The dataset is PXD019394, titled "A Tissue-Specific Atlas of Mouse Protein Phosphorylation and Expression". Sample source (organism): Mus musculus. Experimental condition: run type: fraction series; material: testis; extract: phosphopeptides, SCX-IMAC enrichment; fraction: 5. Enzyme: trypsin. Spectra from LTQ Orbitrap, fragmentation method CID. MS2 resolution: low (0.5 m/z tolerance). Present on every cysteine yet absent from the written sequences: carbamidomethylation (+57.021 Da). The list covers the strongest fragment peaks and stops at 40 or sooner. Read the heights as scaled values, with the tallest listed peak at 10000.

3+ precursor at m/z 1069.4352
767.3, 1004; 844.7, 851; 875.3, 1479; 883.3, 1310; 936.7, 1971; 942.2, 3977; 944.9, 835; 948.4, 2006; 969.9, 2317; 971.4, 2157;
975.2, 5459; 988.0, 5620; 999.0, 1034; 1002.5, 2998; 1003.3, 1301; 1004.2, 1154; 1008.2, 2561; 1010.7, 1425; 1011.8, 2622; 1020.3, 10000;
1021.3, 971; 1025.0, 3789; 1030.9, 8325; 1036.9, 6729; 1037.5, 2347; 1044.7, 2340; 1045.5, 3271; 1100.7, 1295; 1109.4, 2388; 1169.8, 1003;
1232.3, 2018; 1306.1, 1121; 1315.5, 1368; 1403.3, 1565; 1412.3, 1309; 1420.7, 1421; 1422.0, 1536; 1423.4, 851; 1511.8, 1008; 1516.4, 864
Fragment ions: 988.0 is y18(2+), 1315.5 is y25(2+), 1511.8 is y28(2+), 1008.2 is y28(3+), 1232.3 is b12, 971.4 is y9-17, 1020.3 is b11-98, 1010.7 is b20-98(2+), 875.3 is y16(2+) or a8, 1109.4 is b22-98(2+) or y21(2+), 1036.9 is precursor-98(3+), 1021.3 is b11-98 iso1
Candidate peptides: {"ALT(ph)PDSAS(ph)SGANPESQEDAETPAKEDSDVK": 0.15, "ALT(ph)PDSASS(ph)GANPESQEDAETPAKEDSDVK": 0.15, "ALT(ph)PDS(ph)ASSGANPESQEDAETPAKEDSDVK": 0.10, "ALTPDS(ph)ASS(ph)GANPESQEDAETPAKEDSDVK": 0.10, "something unlisted": 0.50}
Measured neutral mass: 3205.284 Da